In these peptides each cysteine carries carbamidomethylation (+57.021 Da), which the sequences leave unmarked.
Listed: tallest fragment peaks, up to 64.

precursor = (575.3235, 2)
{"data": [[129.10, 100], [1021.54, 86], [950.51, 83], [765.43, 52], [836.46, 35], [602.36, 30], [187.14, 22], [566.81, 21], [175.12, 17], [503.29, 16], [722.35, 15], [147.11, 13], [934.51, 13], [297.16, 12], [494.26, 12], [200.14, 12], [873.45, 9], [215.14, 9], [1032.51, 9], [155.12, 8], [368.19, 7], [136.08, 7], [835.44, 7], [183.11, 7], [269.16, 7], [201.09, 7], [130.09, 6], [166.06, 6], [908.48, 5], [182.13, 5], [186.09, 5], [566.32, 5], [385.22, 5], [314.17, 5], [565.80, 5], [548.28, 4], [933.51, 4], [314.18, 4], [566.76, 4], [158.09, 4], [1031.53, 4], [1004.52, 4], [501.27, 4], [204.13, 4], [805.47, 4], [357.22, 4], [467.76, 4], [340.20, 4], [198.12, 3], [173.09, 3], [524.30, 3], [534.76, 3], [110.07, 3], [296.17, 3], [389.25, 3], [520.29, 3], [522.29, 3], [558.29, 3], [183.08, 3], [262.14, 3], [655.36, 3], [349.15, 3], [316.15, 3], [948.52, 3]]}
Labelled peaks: y(1) = 175.12, y(3) = 389.25, y(4) = 503.29, y(5) = 602.36, y(6) = 765.43, y(7) = 836.46, y(8) = 950.51, y(9) = 1021.54, b(2) = 200.14, b(3) = 314.18, b(4) = 385.22, b(5) = 548.28, y(1)-NH3 = 158.09, y(9)-NH3 = 1004.52, b(2)-H2O = 182.13, b(2)-NH3 = 183.11, b(3)-H2O = 296.17, b(3)-NH3 = 297.16, b(4)-NH3 = 368.19, a(4) = 357.22, a(5) = 520.29, p-H2O++ = 566.32, p-NH3++ = 566.81, AN internal = 186.09, TL-CO internal = 187.14, TL internal = 215.14, NAY internal = 349.15, imm(Y) = 136.08
Peptide call: KANAYVNTLR (99%)
Modifications: none | Formula: C50H84N16O15 | Monoisotopic mass: 1148.6302 Da | Precursor error: +1.9 ppm | Share of listed intensity explained: 62% | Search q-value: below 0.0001 | Protein: Periplasmic protein (SMUL_0841, A0AA86AKW7) | Location: 133-142 | Organism: Sulfurospirillum multivorans | Order taken from the database: T8-L9
Another precursor seems to contribute: EALISNMKDK [z=2] - y(1) = 147.11, b(2) = 201.09, y(2) = 262.14, b(3) = 314.17, y(6) = 722.35, y(7) = 835.44, y(8) = 948.52

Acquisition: The study's record names Sulfurospirillum multivorans and Sulfurospirillum cavolei NBRC 109482. Recorded for this sample: material: cells; extract: crude extract, short SDS gel cleanup. For digestion, trypsin was used. The mass spectrometer used was Orbitrap Fusion, with HCD as the fragmentation method.